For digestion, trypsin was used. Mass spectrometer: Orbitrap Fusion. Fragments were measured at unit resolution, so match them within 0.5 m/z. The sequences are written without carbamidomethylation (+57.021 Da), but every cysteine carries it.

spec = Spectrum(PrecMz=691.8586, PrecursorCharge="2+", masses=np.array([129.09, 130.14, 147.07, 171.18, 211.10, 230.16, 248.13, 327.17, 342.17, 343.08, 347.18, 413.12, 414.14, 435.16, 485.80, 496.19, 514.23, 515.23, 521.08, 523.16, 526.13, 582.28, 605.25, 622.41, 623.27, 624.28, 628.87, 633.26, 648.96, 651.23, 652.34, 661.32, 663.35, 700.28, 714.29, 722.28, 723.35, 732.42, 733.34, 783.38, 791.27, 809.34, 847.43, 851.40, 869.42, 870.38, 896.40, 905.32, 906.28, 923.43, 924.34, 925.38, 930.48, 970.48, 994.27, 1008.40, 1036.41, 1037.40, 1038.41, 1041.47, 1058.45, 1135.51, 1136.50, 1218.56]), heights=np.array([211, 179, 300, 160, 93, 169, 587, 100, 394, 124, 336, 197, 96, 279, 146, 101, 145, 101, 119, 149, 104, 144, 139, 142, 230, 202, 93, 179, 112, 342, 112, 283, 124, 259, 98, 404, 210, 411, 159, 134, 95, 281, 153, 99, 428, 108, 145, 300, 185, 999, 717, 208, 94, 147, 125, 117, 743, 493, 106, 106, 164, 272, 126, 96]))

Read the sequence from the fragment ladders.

The precursor has m/z 691.8586 and charge 2+, which gives a neutral mass of 1381.703 Da.

Starting from water plus a proton (19.018), the y series reads from the C-terminus:
y1 147.07: +128.05 = K/Q
y2 248.13: +101.06 = T
y3 347.18: +99.05 = V
y ion 661.32: +314.14 = possibly K/Q + W
y ion 732.42: +71.10 = A
y ion 869.42: +137.00 = H
y ion 970.48: +101.06 = T
y ion 1041.47: +70.99 = A
Step from the last y ion to MH+: 341.24 = a gap (residues unknown)

For the b series, read from the N-terminus and start from a proton (1.007):
b2 211.10: +210.09 = possibly L/I + P
b3 342.17: +131.07 = M
b4 413.12: +70.95 = A
b5 514.23: +101.11 = T
b6 651.23: +137.00 = H
b7 722.28: +71.05 = A
b8 809.34: +87.06 = S
b9 923.43: +114.09 = N
b10 1036.41: +112.98 = L/I
b11 1135.51: +99.10 = V
From the final b ion to the whole peptide (MH+ minus water): 229.19 = possibly D + N, or K/Q + T

Partial sequence: [210.09]MATHASNLVT(K/Q). L = Leu or Ile.

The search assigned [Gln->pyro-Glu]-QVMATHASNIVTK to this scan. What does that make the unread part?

Gap 210.09 -> [Gln->pyro-Glu]-QV (210.100)
The peptide's calculated mass is 1381.702 Da.

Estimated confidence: 0.99
Ion assignments: y1-18 = 129.09, y1 = 147.07, b2 = 211.10, y2 = 248.13, b3 = 342.17, y3 = 347.18, b4 = 413.12, y8^2+ = 435.16, y9^2+ = 485.80, b5-18 = 496.19, b5 = 514.23, a6 = 623.27, b6-18 = 633.26, b6 = 651.23, b6 13C = 652.34, y6 = 661.32, b7 = 722.28, b7 13C = 723.35, y7 = 732.42, y7 13C = 733.34, b8-18 = 791.27, b8 = 809.34, y8-18 = 851.40, y8 = 869.42, y8 13C = 870.38, b9-18 = 905.32, b9-18 13C = 906.28, b9 = 923.43, b9 13C = 924.34, y9 = 970.48, b10 = 1036.41, b10 13C = 1037.40, y10 = 1041.47, b11 = 1135.51, b11 13C = 1136.50, b12-18 = 1218.56